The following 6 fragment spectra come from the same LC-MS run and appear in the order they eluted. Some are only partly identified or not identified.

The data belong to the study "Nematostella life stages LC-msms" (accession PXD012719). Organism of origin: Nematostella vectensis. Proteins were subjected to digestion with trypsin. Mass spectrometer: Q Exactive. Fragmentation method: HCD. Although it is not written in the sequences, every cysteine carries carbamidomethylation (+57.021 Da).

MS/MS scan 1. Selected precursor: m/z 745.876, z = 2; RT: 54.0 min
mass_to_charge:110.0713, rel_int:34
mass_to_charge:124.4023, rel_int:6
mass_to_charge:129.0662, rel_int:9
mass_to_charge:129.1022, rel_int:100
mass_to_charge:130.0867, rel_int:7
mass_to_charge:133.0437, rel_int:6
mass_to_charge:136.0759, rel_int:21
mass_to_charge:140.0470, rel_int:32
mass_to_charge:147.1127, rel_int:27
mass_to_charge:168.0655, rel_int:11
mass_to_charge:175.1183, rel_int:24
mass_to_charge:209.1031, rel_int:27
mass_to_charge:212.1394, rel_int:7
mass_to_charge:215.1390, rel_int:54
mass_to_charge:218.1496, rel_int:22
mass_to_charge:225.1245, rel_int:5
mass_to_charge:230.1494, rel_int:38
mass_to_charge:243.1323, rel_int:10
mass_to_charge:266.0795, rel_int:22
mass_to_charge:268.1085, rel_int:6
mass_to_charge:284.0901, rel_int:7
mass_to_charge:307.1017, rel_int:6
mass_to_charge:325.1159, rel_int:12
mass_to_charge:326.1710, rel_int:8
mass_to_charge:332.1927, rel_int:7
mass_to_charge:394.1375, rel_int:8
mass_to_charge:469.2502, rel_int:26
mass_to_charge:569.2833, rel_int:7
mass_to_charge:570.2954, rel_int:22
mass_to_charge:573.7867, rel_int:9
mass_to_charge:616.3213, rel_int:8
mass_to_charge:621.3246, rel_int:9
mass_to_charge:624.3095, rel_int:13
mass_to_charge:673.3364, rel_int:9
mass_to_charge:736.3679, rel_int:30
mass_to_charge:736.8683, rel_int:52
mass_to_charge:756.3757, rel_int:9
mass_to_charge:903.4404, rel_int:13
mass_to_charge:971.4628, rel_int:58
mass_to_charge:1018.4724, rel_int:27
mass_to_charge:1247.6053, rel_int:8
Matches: {"EITKDFWTHNAK via the M+1 peak": "99%"}
Formula: C68H100N18O20; Intensity explained: 66%; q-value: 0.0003; Order not shown by the fragments: E1-I2
Assignments: 147.1127 = y1 | 218.1496 = y2 | 332.1927 = y3 | 469.2502 = y4 | 570.2954 = y5 | 756.3757 = y6 | 903.4404 = y7 | 1018.4724 = y8 | 573.7867 = y9^2 | 1247.6053 = y10 | 624.3095 = y10^2 | 243.1323 = b2 | 129.1022 = y1-18 | 130.0867 = y1-17 | 225.1245 = b2-18 | 326.1710 = b3-18 | 569.2833 = b5-18 | 215.1390 = a2 | 736.3679 = precursor-18^2 | 736.8683 = precursor-17^2 | 212.1394 = int TK-18 | 230.1494 = int TK | 110.0713 = imm. H

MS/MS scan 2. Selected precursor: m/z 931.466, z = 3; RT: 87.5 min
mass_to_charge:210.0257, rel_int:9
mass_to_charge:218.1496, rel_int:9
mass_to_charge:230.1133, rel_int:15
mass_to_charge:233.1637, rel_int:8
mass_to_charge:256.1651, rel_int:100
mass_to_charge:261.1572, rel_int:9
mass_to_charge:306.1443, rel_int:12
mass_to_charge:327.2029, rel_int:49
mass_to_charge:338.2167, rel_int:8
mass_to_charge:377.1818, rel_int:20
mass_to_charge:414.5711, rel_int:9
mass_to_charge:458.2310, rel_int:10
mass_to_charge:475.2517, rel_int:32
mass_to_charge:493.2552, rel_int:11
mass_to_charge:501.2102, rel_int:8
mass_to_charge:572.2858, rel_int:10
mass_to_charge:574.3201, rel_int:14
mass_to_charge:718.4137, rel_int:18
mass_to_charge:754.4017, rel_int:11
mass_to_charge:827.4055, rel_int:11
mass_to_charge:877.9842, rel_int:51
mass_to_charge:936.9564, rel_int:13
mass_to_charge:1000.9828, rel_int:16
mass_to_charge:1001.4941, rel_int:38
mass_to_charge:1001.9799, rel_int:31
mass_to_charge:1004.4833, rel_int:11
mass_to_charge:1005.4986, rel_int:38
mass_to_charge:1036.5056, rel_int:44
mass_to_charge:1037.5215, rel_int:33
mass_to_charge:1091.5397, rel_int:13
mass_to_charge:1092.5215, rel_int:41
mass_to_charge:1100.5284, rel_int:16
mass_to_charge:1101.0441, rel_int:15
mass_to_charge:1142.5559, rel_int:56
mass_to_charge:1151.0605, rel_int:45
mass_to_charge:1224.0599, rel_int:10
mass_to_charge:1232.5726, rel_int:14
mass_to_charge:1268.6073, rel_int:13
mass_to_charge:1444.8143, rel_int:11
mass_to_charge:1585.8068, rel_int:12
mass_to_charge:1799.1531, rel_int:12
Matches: {"AIAAYTQAETNASAATIHSMNVVQEAK via the M+2 peak": "99%"}
Formula: C118H192N34O42S; Intensity explained: 57%; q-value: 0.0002; Order not shown by the fragments: A1-A3, E9-A12, S13-I17, M20-V22, Q24-E25, A26-K27
Assignments: 218.1496 = y2 | 475.2517 = y4 | 574.3201 = y5 | 1005.4986 = y9 | 1142.5559 = y10 | 1585.8068 = y15 | 1000.9828 = y19^2 | 1036.5056 = y20^2 | 1100.5284 = y21^2 | 1151.0605 = y22^2 | 1232.5726 = y23^2 | 256.1651 = b3 | 327.2029 = b4 | 936.9564 = b19^2 | 458.2310 = y4-17 | 1091.5397 = y21-18^2 | 1224.0599 = y23-17^2 | 230.1133 = int TQ | 306.1443 = int AAY

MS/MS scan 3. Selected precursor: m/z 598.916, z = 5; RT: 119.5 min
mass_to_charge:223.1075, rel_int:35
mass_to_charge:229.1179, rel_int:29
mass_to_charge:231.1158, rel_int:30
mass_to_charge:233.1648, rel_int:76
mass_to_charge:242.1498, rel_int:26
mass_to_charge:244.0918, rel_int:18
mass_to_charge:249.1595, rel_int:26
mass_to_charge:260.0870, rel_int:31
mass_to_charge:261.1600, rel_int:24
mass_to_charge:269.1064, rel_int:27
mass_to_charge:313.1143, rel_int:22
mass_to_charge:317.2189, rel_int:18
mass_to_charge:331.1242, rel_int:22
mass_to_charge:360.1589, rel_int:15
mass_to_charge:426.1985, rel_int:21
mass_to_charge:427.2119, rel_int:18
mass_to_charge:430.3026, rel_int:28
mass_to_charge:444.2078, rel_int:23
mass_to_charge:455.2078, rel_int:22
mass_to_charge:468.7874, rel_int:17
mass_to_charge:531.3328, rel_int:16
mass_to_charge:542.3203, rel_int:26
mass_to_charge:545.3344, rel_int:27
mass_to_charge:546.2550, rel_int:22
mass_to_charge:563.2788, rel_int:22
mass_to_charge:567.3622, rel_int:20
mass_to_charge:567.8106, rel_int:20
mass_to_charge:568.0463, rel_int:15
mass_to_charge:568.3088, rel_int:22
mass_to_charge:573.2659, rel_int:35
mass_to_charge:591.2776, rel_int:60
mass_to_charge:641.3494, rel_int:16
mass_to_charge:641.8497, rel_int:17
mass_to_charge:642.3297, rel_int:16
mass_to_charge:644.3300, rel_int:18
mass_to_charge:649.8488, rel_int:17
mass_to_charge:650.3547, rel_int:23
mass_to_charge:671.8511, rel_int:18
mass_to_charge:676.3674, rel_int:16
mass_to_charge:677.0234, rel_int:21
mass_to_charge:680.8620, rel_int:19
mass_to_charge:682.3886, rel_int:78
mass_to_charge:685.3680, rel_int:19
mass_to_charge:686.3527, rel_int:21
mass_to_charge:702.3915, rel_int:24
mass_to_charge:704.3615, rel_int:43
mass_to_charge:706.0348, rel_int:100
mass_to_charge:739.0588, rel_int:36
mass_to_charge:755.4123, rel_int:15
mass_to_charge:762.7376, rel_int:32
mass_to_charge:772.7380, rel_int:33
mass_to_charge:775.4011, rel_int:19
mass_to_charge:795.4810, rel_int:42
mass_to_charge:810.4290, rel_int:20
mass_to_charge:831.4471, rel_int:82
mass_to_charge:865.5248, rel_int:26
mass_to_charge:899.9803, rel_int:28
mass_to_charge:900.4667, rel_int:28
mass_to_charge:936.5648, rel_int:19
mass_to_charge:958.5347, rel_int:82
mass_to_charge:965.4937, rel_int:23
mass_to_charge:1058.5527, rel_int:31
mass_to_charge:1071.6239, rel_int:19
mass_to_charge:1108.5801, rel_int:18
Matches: {"LFSDGALAVSVMHPDKSYIYLHDLLGK via the M+1 peak": "99%"}
Formula: C138H213N33O39S; Intensity explained: 64%; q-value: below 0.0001; Order not shown by the fragments: L1-F2, S3-A6, P14-Y18, L25-K27
Assignments: 317.2189 = y3 | 430.3026 = y4 | 545.3344 = y5 | 682.3886 = y6 | 795.4810 = y7 | 958.5347 = y8 | 1071.6239 = y9 | 831.4471 = y14^2 | 899.9803 = y15^2 | 965.4937 = y16^2 | 677.0234 = y17^3 | 1058.5527 = y18^2 | 706.0348 = y18^3 | 739.0588 = y19^3 | 762.7376 = y20^3 | 261.1600 = b2 | 591.2776 = b6 | 704.3615 = b7 | 775.4011 = b8 | 573.2659 = b6-18 | 686.3527 = b7-18 | 233.1648 = a2 | 563.2788 = a6 | 676.3674 = a7 | 229.1179 = int DL | 231.1158 = int VM | 242.1498 = int GAL | 244.0918 = int DGA | 260.0870 = int SDG | 269.1064 = int MH | 331.1242 = int SDGA | 455.2078 = int SVMH

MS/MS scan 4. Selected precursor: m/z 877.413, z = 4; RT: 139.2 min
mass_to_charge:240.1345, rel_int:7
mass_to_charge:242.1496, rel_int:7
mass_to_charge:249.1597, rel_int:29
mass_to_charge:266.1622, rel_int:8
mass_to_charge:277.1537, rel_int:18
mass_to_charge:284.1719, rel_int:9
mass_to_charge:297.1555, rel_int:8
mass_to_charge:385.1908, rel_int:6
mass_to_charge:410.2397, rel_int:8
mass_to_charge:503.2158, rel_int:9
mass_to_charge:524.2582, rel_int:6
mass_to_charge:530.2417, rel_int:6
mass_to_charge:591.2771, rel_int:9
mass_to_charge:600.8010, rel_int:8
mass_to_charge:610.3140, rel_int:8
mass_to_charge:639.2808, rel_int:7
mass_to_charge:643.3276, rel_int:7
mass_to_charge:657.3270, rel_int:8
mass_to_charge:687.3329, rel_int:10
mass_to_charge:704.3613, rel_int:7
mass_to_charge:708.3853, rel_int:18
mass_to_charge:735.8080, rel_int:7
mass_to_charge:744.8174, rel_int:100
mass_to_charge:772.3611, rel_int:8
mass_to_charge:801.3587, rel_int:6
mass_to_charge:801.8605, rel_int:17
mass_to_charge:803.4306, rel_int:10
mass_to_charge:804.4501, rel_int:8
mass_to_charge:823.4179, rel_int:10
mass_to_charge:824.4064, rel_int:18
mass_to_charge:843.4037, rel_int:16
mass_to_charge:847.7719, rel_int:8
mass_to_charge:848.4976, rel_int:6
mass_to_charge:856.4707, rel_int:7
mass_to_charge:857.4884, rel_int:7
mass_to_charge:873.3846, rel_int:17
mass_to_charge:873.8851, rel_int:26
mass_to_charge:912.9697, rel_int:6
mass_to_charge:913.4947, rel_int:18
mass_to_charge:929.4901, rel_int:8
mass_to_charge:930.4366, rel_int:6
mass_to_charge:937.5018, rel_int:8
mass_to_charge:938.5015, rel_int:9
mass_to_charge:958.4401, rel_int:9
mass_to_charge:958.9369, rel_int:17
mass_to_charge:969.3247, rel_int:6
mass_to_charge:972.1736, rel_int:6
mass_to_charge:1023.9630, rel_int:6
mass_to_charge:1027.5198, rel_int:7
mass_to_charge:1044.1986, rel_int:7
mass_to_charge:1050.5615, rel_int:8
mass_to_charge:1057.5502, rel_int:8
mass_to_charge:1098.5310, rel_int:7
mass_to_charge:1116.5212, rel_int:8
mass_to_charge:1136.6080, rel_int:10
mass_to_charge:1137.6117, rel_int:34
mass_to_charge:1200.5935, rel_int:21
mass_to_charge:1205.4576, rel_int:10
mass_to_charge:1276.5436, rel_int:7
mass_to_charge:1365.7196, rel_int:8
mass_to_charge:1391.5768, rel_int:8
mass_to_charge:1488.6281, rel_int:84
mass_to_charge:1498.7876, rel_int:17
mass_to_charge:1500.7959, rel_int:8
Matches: {"YIAENLVADGATLQMGIGSIPDCCLAELMDHK via the M+1 peak": "80%", "YIAENLVADGATLQ(deam)MGIGSIPDCCLAELMDHK": "20%"}
The extra dalton could be deamidation or an isotope peak.
Assignments under the best match: 284.1719 = y2 | 530.2417 = y4 | 643.3276 = y5 | 772.3611 = y6 | 843.4037 = y7 | 1116.5212 = y9 | 1276.5436 = y10 | 1391.5768 = y11 | 1488.6281 = y12 | 744.8174 = y12^2 | 801.3587 = y13^2 | 873.3846 = y15^2 | 958.4401 = y17^2 | 1023.9630 = y18^2 | 277.1537 = b2 | 591.2771 = b5 | 704.3613 = b6 | 803.4306 = b7 | 266.1622 = y2-18 | 735.8080 = y12-18^2 | 687.3329 = b6-17 | 1200.5935 = b12-18 | 249.1597 = a2 | 242.1496 = int LQ | 801.8605 = y13^2+i | 873.8851 = y15^2+i | 958.9369 = y17^2+i

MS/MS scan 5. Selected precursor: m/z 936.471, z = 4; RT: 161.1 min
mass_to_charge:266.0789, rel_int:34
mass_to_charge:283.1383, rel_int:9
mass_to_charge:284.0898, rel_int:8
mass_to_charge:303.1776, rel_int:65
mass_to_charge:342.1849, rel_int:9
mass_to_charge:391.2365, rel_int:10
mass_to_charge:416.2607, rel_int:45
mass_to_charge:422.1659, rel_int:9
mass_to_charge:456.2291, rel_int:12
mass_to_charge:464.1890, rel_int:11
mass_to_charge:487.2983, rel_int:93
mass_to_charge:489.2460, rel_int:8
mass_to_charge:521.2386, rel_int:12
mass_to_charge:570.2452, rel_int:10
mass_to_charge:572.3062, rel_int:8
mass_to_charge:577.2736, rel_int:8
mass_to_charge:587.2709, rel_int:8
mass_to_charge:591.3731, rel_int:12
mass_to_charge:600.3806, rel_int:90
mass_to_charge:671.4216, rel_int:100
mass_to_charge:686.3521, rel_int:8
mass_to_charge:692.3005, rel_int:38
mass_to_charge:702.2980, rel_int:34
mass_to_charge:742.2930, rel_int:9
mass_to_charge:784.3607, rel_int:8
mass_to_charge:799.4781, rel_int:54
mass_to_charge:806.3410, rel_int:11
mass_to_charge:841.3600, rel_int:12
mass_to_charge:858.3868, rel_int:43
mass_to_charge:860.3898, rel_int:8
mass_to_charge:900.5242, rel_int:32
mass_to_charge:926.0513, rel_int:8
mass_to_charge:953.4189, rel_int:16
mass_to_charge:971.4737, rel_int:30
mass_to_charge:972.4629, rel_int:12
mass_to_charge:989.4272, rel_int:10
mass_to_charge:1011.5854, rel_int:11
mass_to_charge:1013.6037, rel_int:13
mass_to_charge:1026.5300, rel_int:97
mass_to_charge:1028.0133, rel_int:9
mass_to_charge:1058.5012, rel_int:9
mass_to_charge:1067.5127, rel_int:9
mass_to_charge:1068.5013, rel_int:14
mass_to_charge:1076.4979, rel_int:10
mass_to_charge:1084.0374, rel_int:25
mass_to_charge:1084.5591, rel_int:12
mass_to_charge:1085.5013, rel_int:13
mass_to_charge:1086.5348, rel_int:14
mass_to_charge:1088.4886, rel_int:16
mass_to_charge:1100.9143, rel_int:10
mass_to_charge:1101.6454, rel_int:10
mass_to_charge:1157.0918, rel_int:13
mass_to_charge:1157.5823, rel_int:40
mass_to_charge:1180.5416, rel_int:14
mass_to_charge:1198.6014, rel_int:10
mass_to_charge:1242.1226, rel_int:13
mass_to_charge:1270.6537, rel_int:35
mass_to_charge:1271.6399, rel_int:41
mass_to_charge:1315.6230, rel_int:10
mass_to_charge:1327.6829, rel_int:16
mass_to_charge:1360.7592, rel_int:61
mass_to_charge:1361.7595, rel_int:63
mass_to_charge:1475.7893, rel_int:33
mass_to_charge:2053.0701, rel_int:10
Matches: {"MVPIMNMDGVLGGLFNPGDGHIDPYSLTQALAIGAR via the M+2 peak": "60%", "MVPIMNMDGVLGGLFN(deam)PGDGHIDPYSLTQALAIGAR via the M+1 peak": "30%"}
The extra dalton could be deamidation or an isotope peak.
Assignments under the best match: 303.1776 = y3 | 416.2607 = y4 | 487.2983 = y5 | 600.3806 = y6 | 671.4216 = y7 | 799.4781 = y8 | 900.5242 = y9 | 1013.6037 = y10 | 1360.7592 = y13 | 1475.7893 = y14 | 1026.5300 = y20^2 | 1157.0918 = y22^2 | 1242.1226 = y24^2 | 1270.6537 = y25^2 | 989.4272 = b9 | 1088.4886 = b10 | 1315.6230 = b13 | 1068.5013 = b21-17^2 | 342.1849 = int PIM | 456.2291 = int PIMN | 464.1890 = int PGDGH | 577.2736 = int PGDGHI | 587.2709 = int PIMNM | 702.2980 = int PIMNMD | 1361.7595 = y13+i

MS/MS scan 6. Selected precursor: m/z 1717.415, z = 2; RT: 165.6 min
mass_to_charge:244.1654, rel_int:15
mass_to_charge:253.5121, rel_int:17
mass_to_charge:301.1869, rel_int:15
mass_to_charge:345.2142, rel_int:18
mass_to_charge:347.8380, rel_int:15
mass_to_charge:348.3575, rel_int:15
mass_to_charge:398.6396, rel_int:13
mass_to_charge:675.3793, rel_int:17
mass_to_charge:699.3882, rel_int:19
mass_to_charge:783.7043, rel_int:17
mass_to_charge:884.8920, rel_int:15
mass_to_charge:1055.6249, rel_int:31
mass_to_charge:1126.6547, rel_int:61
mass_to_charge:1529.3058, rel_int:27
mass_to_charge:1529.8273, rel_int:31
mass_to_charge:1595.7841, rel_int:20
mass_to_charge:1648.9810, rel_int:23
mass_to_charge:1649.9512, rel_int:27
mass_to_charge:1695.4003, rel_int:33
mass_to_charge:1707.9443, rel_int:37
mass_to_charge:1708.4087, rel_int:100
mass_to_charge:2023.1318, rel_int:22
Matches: {"FLDRLPTLVAPGGIVVLTCPFTWLEEYTPK via the M+1 peak": "60%"}
Assignments: 244.1654 = y2 | 345.2142 = y3 | 1529.3058 = y27^2 | 1055.6249 = b9 | 1126.6547 = b10 | 1648.9810 = b16 | 2023.1318 = b19 | 1707.9443 = precursor-18^2 | 1708.4087 = precursor-17^2